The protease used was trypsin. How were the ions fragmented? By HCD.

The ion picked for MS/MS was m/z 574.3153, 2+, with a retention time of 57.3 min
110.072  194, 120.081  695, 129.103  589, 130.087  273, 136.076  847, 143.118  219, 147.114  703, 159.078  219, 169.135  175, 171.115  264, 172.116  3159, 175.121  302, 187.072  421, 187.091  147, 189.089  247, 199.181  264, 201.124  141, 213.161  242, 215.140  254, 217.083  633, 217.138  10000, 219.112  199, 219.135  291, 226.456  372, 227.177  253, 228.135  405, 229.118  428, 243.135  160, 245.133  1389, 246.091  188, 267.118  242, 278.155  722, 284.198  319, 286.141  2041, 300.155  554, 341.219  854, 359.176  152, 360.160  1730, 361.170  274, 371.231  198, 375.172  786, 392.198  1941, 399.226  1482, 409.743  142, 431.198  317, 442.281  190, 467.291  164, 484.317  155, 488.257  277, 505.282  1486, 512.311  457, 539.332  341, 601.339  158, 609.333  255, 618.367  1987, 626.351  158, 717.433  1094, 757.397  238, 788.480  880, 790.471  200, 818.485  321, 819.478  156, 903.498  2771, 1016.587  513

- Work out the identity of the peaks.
  129.10 = y(1)-18; 130.09 = y(1)-17; 143.12 = int AV-28; 147.11 = y(1); 159.08 = int DA-28; 171.12 = int AV; 187.07 = int DA; 199.18 = int LL-28; 201.12 = int LD-28; 213.16 = int VL; 217.14 = a(2); 227.18 = int LL; 228.14 = int LN; 229.12 = int LD; 245.13 = b(2); 246.09 = int NM; 278.16 = y(2); 284.20 = int AVL; 286.14 = int DAV; 300.16 = int LDA; 341.22 = int LLN; 359.18 = int LNM; 360.16 = b(3); 375.17 = y(3)-17; 392.20 = y(3); 399.23 = int LDAV; 431.20 = b(4); 488.26 = y(4)-17; 505.28 = y(4); 601.34 = y(5)-17; 618.37 = y(5); 717.43 = y(6); 788.48 = y(7); 903.50 = y(8); 1016.59 = y(9)

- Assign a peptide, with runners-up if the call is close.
  MLDAVLLNMK
How sure: 99%

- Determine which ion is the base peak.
  m/z 217.138 is labelled a(2), which refers to the first 2 residues (ML), charge 1+, minus CO.

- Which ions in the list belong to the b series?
  b2, b3 and b4.

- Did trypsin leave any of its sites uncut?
  No missed sites.